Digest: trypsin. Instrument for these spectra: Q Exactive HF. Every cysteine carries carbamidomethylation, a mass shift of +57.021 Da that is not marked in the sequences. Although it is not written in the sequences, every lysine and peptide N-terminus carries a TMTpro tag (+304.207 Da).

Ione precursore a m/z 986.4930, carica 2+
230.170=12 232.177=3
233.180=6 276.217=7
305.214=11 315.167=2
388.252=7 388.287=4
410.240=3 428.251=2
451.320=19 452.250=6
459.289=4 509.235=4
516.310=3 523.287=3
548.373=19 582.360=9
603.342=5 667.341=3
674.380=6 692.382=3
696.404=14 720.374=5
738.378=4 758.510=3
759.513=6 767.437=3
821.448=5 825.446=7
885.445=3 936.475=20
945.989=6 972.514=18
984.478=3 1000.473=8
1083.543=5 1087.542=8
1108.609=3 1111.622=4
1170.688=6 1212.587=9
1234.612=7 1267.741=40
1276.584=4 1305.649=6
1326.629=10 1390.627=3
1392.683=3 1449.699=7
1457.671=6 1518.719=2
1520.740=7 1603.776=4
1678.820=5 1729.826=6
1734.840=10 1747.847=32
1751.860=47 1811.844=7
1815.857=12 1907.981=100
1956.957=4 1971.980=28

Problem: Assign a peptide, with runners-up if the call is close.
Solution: M[Oxidation]AGSAFDFENMK
Probability: 99%
Other candidates: none close

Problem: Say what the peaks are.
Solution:
parent	1971.98
b7-CH4SO	936.48
y1	451.32
y5	972.51
y3	696.40
intact tag	305.21
b10-CH4SO	1326.63
b9-CH4SO	1212.59
y2	582.36
y6	1087.54
b7	1000.47
y11	1520.74
y4	825.45
y7	1234.61
y10	1449.70
b1	452.25
y8	1305.65
b11-CH4SO	1457.67
b5-CH4SO	674.38
b8-CH4SO	1083.54
b6-CH4SO	821.45
b4-CH4SO	603.34
b5-H2O	720.37
b5	738.38
b2-CH4SO	459.29
b9	1276.58
b3-CH4SO	516.31
b4	667.34
y9	1392.68
b10	1390.63
b6	885.45
b2	523.29